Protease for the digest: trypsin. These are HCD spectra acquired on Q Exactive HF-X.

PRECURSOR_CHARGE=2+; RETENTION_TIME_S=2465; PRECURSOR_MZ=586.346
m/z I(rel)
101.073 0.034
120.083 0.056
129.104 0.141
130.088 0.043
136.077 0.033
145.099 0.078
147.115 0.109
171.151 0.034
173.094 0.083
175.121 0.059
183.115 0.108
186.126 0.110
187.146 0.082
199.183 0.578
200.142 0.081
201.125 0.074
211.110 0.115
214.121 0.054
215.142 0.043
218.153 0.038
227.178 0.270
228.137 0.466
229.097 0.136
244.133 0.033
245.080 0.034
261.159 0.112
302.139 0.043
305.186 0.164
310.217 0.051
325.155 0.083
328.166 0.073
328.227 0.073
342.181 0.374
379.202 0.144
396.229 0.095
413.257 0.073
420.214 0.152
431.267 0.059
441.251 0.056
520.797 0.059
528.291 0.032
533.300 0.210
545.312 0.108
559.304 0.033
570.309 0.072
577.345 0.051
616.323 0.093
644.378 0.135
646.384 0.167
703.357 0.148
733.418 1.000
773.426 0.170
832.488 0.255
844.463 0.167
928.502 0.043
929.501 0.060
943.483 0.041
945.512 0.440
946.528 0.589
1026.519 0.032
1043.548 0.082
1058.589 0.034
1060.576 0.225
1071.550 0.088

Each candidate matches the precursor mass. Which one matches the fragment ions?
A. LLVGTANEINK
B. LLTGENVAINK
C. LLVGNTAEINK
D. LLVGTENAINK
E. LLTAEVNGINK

Option: E; peptide: LLTAEVNGINK.

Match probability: 0.99
Fragment matches:
y1-18 129.10
y1-17 130.09
y1 147.12
a2 199.18
b2 227.18
y2-17 244.13
y2 261.16
int TAE 302.14
b3-18 310.22
b3 328.23
y4-18 413.26
y4 431.27
y10-18^2 520.80
y5 545.31
parent-18^2 577.35
y6 644.38
y7 773.43
y8 844.46
y9 945.51
y10 1058.59
Probable second peptide in the scan: INNVSIIDSAK, 2+, precursor 587.34. Ions: y2 218.15, b2 228.14, y3 305.19, b3 342.18, y4 420.21, b4 441.25, y5 533.30, y6 646.38, y7 733.42, y8 832.49, y9 946.53, y10 1060.58